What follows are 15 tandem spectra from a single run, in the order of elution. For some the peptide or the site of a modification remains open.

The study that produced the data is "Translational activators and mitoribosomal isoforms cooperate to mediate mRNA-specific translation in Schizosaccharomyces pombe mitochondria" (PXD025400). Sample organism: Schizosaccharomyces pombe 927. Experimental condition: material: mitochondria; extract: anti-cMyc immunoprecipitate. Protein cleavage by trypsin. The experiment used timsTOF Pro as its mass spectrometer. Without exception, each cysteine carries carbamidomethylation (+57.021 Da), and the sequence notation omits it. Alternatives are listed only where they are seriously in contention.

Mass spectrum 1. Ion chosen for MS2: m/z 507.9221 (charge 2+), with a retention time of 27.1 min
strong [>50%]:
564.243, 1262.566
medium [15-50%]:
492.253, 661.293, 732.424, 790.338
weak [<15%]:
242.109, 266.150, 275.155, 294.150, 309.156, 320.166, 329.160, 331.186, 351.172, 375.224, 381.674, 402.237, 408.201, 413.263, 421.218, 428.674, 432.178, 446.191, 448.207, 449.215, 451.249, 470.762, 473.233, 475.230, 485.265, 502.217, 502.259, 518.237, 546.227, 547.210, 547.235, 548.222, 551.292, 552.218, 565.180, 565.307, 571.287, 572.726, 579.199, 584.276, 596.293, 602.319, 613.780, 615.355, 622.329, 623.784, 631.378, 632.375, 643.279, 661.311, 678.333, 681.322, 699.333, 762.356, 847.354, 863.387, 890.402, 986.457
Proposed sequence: no reliable match

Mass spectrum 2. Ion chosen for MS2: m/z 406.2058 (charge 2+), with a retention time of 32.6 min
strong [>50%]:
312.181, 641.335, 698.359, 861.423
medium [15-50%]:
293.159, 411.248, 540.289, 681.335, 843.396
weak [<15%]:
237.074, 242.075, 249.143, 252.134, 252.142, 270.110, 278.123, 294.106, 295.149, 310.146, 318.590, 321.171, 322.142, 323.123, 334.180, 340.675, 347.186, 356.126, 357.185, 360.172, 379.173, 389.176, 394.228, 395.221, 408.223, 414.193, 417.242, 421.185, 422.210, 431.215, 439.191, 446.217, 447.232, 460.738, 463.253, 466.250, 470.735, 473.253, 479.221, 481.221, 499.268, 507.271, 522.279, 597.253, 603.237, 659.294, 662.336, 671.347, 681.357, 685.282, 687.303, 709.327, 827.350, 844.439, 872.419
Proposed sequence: no reliable match

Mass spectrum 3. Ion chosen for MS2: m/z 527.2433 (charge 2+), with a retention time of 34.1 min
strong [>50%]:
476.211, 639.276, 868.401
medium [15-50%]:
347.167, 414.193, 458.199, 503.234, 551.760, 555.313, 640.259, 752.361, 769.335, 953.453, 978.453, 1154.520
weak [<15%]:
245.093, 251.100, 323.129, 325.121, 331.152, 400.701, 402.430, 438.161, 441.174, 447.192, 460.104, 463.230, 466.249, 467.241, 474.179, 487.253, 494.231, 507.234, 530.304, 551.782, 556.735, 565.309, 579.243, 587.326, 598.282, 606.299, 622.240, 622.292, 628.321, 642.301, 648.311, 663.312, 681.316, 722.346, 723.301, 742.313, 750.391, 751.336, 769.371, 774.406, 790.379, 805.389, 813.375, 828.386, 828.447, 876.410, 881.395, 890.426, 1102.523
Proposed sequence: none found

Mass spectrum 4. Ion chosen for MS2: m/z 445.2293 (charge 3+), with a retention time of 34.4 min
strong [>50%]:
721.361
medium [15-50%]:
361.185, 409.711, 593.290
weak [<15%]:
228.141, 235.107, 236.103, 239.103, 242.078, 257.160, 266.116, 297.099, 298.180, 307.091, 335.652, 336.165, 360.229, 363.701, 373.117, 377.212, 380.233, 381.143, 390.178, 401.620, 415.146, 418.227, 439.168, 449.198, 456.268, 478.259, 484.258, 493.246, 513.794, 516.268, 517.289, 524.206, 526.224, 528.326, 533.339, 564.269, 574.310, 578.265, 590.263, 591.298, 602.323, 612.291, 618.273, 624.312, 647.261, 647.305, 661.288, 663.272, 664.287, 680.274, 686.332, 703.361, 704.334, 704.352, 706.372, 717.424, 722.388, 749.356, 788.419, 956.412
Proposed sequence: no reliable match

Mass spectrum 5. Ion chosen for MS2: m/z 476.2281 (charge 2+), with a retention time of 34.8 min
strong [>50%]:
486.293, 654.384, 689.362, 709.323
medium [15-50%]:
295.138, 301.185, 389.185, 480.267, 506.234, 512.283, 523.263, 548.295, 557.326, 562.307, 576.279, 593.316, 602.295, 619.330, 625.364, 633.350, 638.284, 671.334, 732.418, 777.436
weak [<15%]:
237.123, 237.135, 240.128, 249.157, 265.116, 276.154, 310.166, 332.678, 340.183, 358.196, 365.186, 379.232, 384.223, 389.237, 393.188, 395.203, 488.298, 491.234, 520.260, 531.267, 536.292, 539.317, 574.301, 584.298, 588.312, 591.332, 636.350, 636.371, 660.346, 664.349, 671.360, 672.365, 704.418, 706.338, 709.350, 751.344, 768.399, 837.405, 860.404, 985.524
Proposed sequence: EIADQYGR
ID confidence: likely
Runners-up: -
Fragment annotation: 395.203 is y3, 523.263 is y4, 638.284 is y5, 709.323 is y6, 506.234 is y4-NH3

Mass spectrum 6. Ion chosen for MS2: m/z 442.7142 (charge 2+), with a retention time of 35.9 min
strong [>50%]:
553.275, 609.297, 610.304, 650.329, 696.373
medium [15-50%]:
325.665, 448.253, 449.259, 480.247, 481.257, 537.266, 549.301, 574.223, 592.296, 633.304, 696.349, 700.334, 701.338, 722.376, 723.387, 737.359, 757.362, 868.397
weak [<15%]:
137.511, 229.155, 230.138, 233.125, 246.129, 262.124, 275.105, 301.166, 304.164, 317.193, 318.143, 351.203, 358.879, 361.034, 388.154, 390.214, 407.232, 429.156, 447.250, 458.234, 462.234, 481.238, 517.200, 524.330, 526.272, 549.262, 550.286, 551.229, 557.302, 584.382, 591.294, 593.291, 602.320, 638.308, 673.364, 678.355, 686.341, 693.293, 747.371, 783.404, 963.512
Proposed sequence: FSPYSQR
ID confidence: likely
Runners-up: -
Fragment annotation: 390.214 is y3, 553.275 is y4, 650.329 is y5, 325.665 is y5²⁺, 737.359 is y6, 633.304 is y5-NH3, 693.293 is b6-NH3, 304.164 is a3
Another precursor seems to contribute: QGYGEGFK, 2+, precursor 443.21. Ions: 351.203 is y3, 480.247 is y4, 537.266 is y5, 700.334 is y6

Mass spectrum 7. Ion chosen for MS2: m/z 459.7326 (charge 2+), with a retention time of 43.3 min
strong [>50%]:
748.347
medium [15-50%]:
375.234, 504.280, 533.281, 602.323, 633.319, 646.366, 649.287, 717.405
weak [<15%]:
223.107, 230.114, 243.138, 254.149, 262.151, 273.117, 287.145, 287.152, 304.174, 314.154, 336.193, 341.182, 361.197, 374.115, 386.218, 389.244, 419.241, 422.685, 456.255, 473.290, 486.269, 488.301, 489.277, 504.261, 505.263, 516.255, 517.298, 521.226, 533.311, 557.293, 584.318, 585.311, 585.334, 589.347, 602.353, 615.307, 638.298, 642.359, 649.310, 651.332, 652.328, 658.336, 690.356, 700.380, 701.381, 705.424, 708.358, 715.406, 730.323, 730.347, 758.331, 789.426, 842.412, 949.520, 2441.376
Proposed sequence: GLDEELSR
ID confidence: confident
Runners-up: -
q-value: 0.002
Order not shown by the fragments: G1-L2, S7-R8
Fragment annotation: 262.151 is y2, 375.234 is y3, 504.280 is y4, 633.319 is y5, 748.347 is y6, 486.269 is y4-H2O, 615.307 is y5-H2O

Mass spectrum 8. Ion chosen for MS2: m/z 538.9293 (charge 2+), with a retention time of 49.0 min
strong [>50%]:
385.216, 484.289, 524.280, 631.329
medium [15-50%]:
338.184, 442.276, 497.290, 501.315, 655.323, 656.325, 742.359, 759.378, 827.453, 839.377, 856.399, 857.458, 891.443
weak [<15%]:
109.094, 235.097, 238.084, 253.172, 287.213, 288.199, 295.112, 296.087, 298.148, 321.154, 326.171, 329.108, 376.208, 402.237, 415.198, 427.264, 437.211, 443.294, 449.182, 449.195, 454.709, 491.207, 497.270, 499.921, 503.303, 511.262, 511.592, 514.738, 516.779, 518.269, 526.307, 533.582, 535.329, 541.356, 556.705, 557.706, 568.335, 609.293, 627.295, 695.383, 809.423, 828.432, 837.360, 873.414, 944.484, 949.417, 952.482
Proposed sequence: none found

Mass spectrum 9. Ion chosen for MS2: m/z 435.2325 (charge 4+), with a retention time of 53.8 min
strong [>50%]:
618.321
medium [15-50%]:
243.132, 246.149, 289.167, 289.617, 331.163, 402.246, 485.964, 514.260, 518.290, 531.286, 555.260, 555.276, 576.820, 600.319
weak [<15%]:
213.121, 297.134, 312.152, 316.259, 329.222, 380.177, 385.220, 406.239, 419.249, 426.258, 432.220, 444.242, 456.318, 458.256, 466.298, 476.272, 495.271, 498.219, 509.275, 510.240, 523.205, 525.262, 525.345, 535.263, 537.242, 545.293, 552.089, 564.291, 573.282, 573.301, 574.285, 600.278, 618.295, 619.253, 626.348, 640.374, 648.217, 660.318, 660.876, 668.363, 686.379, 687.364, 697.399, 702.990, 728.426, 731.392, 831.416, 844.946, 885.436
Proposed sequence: unidentified

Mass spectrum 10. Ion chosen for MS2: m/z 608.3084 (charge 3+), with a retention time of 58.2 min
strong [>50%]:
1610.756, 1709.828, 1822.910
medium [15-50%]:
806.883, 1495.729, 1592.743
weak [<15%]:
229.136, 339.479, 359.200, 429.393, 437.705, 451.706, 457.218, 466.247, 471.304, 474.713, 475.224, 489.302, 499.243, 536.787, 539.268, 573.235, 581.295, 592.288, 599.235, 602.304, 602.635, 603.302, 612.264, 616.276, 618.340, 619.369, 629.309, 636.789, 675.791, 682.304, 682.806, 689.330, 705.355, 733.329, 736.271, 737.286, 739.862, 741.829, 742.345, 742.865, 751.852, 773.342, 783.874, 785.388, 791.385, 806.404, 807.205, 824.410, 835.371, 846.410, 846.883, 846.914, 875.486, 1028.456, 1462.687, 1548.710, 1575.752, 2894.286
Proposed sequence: no peptide assigned

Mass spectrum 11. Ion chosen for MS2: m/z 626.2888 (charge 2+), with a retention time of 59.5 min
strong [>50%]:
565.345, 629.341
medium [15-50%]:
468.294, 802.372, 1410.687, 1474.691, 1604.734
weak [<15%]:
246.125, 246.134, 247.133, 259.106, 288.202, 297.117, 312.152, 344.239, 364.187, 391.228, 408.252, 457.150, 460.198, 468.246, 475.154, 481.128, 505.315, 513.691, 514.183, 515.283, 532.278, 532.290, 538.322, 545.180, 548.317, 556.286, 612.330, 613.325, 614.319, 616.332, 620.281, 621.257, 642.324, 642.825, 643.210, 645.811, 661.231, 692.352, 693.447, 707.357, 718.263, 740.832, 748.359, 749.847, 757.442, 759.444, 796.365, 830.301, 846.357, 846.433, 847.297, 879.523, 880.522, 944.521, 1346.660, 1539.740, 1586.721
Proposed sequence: unassigned

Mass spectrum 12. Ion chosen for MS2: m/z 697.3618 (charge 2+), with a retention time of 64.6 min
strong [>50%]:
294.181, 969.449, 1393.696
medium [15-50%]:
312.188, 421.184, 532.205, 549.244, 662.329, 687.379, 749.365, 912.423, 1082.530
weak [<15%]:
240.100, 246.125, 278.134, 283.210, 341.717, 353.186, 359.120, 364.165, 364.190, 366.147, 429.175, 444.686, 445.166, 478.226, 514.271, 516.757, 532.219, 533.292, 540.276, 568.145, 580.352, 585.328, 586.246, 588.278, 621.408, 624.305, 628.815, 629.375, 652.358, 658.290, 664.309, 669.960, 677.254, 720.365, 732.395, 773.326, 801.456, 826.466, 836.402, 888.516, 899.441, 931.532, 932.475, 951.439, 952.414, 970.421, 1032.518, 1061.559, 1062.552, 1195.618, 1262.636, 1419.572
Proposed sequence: FANSSSIDAVLNR
ID confidence: possible
Runners-up: -
Fragment annotation: 687.379 is y6, 1061.559 is y10

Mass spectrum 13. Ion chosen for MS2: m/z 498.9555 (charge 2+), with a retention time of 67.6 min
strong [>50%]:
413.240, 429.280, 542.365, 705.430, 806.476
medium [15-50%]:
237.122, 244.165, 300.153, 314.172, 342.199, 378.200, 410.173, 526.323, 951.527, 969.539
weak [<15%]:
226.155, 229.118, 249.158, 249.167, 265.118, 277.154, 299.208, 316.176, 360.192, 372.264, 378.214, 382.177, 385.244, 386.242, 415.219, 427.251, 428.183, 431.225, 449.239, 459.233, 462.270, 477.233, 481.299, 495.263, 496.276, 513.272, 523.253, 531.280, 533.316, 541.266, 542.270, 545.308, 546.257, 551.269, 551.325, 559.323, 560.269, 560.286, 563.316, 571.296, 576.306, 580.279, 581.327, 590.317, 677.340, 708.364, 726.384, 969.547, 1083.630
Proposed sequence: none found

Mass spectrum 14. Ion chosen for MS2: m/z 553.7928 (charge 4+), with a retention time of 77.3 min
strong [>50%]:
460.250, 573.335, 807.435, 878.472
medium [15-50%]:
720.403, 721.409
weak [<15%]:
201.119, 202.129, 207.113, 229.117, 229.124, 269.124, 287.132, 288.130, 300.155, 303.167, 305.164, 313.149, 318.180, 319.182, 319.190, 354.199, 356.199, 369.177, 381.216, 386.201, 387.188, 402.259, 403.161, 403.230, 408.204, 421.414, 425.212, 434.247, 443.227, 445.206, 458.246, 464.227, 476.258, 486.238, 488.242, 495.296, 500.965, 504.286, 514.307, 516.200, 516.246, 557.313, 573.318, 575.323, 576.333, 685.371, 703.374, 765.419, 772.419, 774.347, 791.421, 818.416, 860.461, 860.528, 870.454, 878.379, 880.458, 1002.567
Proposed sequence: no peptide assigned

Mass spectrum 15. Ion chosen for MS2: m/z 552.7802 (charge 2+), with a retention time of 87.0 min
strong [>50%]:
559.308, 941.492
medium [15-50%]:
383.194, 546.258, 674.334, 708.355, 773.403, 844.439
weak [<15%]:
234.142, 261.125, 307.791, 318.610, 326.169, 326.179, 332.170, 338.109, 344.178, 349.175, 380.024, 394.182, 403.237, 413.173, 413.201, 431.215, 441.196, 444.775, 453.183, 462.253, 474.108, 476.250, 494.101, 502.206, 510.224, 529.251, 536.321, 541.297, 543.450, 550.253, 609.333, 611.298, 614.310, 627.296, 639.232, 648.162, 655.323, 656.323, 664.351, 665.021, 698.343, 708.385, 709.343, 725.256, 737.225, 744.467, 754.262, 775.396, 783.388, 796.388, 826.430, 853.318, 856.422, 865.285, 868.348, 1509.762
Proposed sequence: no peptide assigned